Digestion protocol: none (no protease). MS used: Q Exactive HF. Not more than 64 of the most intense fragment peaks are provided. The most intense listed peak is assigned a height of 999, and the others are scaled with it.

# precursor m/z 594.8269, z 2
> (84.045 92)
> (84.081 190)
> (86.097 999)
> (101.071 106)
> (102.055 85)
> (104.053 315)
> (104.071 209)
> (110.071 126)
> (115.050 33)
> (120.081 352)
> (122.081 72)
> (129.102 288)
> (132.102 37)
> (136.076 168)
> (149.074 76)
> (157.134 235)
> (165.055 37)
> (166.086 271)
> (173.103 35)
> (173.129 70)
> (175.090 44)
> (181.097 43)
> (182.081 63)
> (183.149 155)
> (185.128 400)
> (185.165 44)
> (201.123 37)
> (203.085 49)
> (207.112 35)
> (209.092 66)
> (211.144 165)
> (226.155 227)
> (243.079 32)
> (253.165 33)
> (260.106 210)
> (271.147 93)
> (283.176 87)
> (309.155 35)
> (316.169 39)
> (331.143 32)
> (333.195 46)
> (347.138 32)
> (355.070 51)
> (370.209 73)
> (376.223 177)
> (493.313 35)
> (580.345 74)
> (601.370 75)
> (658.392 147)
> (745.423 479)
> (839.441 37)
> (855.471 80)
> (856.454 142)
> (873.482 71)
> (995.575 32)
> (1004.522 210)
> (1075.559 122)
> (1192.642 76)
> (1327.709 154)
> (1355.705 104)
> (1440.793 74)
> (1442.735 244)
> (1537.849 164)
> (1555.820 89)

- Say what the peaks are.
  166.09 y1 +F, 376.22 y3 +PL, 601.37 y5 +PK, 658.39 y6 +G, 745.42 y7 +S, 873.48 y8 +Q, 1004.52 y9 +M, 1075.56 y10 +A, 185.13 b2 +IA, 316.17 b3 +M, 855.47 y8-18, 856.45 y8-17, 157.13 a2, 175.09 internal AM-28, 183.15 internal PL-28, 203.09 internal AM, 211.14 internal PL, 226.16 internal PK, 260.11 internal MQ, 283.18 internal GPK, 331.14 internal AMQ, 347.14 internal MQS, 370.21 internal SGPK, 84.05 imm Q-17, 84.08 imm K-17, 86.10 imm L/I, 101.07 imm Q, 104.05 imm M, 120.08 imm F

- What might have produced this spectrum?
  * IAMQSGPKPLF | 99%

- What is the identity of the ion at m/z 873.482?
  m/z 873.482 represents y8, namely the last 8 residues (QSGPKPLF), charge 1+.

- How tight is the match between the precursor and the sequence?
  The expected m/z is 594.8259, making the error +1.7 ppm.

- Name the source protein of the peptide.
  B-lymphocyte antigen CD20 (MS4A1, P11836, Homo sapiens), residues 21 to 31.